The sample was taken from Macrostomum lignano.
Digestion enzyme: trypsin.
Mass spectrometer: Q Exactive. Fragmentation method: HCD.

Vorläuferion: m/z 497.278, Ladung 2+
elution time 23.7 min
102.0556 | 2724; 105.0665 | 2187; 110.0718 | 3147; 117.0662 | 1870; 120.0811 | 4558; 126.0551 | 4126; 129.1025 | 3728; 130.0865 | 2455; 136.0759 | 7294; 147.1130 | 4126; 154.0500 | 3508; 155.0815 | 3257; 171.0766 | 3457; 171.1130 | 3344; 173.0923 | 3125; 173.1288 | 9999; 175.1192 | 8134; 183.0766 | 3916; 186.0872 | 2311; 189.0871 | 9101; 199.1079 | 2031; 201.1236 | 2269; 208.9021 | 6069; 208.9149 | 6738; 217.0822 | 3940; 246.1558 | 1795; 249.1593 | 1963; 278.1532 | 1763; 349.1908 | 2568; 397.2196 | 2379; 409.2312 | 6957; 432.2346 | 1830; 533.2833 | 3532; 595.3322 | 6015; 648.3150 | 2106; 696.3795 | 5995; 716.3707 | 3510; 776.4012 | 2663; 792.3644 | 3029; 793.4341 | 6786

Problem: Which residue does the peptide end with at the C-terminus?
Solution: Arginine, R.

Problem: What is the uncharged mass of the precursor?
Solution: 992.541 Da, i.e. (m/z − 1.00728) × 2.

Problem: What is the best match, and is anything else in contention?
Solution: SLPTSVPHR (prob. 99%)

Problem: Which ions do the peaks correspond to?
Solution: Imm-H 110.07 | a2 173.13 | y1 175.12 | b2 201.12 | y7^2+ 397.22 | y3 409.23 | y5 595.33 | y6 696.38 | y7-NH3 776.40 | y7 793.43

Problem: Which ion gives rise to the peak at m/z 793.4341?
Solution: That peak, m/z 793.4341, is y7: the last 7 residues (PTSVPHR), charge 1+.